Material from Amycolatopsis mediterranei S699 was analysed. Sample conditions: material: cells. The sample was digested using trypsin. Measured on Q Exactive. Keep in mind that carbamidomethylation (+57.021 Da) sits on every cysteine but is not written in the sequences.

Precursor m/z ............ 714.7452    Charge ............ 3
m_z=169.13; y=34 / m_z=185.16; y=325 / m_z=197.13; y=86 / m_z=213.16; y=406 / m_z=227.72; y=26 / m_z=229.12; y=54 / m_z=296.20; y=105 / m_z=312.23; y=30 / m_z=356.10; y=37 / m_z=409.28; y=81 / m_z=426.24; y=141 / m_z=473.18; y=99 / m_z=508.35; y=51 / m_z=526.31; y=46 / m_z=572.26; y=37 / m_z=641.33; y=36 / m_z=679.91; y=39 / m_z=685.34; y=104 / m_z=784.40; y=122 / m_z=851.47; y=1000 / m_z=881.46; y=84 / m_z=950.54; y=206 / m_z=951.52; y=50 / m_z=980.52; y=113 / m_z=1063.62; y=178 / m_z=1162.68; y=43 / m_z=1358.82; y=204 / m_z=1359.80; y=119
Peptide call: VLVEEDVPVVLVPLDLTHR (99%)
Mods: none | Molecular formula: C98H164N24O29 | Calculated mass: 2141.2096 Da | Mass error: +1.9 ppm | Explained intensity: 93% | Taxon: Amycolatopsis mediterranei | Observed mass: 2141.214 Da | Stretches of unproven order: V1-L2, E4-D6, P13-L14, L16-R19
Peaks accounted for:
169.13,int VP-CO
185.16,a2
197.13,int VP
213.16,b2
229.12,int VE
296.20,int VPV
312.23,b3
409.28,int PVVL
426.24,y7^2+
473.18,int VEED
508.35,int PVVLV
526.31,y4
641.33,y5
679.91,y12^2+
685.34,b6
784.40,b7
851.47,y7
881.46,b8
950.54,y8
980.52,b9
1063.62,y9
1162.68,y10
1358.82,y12